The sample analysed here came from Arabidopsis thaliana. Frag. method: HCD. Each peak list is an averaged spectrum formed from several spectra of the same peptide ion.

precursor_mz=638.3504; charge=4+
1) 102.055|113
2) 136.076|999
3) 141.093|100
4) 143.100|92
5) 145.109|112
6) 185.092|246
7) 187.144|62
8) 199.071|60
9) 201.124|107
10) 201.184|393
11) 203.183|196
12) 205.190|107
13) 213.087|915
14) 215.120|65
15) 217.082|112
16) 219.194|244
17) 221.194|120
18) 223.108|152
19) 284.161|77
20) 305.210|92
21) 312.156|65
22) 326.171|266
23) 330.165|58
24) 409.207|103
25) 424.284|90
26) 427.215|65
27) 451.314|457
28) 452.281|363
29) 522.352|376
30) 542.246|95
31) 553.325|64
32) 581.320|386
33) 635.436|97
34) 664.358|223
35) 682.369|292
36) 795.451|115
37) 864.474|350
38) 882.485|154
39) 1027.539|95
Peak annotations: 102.055: imm. E; 136.076: imm. Y; 185.092: internal PD-28; 199.071: internal TD-18; 201.124: internal LS; 213.087: internal PD; 217.082: internal TD; 305.210: cleaved tag; 312.156: internal DLT-18; 326.171: internal LPD; 330.165: internal DLT; 424.284: a_1; 427.215: internal PDLT; 451.314: y_1; 452.281: b_1; 522.352: y_2; 542.246: internal PDLTD; 553.325: a_2; 581.320: b_2; 635.436: y_3; 664.358: b_3-18; 682.369: b_3; 795.451: b_4; 864.474: b_5-18; 882.485: b_5; 1027.539: b_6-18
Candidates, best first:
  [iTRAQ8plex]-FETLSYLPDLTDSELAK[iTRAQ8plex] (99%)
Formula: C102[13C]14H184N24[15N]2O37
Explained intensity: 77%
Protein match: Ribulose bisphosphate carboxylase small subunit 1A, chloroplastic (RBCS-1A, P10795)
Protein positions: 67-83
Taxon: Arabidopsis thaliana